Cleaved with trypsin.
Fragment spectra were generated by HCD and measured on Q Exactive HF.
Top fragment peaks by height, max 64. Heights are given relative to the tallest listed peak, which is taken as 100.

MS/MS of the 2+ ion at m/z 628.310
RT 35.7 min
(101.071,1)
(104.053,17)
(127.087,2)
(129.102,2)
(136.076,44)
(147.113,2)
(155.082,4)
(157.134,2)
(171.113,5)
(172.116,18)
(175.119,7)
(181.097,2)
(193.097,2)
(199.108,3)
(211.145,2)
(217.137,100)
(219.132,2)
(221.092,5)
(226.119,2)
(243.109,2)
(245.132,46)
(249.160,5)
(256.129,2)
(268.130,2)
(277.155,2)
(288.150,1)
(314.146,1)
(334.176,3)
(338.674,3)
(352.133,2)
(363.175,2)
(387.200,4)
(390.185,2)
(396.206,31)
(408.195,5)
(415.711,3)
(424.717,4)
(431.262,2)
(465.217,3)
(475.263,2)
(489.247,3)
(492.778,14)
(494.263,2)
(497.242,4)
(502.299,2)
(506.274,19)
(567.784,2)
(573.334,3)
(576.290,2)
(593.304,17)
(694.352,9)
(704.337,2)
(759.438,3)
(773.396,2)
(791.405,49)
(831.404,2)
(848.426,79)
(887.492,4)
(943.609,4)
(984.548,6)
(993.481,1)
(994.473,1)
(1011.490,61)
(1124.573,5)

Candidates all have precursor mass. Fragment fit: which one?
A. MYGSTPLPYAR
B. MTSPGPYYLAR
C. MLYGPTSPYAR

Candidate C. Match counts for b and y ions: 4 for A, 2 for B and 13 for C.

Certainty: almost certain
Annotated peaks: 175.119 -> y1 | 506.274 -> y4 | 593.304 -> y5 | 694.352 -> y6 | 791.405 -> y7 | 396.206 -> y7^2 | 848.426 -> y8 | 424.717 -> y8^2 | 1011.490 -> y9 | 1124.573 -> y10 | 245.132 -> b2 | 408.195 -> b3 | 465.217 -> b4 | 489.247 -> y4-NH3 | 288.150 -> y5-H2O^2 | 338.674 -> y6-H2O^2 | 773.396 -> y7-H2O | 387.200 -> y7-H2O^2 | 831.404 -> y8-NH3 | 415.711 -> y8-H2O^2 | 993.481 -> y9-H2O | 994.473 -> y9-NH3 | 497.242 -> y9-H2O^2 | 390.185 -> b3-H2O | 217.137 -> a2 | 127.087 -> internal-GP-CO | 155.082 -> internal-GP | 171.113 -> internal-PT-CO | 181.097 -> internal-PT-H2O | 193.097 -> internal-YG-CO | 199.108 -> internal-PT | 221.092 -> internal-YG | 249.160 -> internal-LY-CO | 256.129 -> internal-GPT | 277.155 -> internal-LY | 334.176 -> internal-LYG | 104.053 -> imm. M | 136.076 -> imm. Y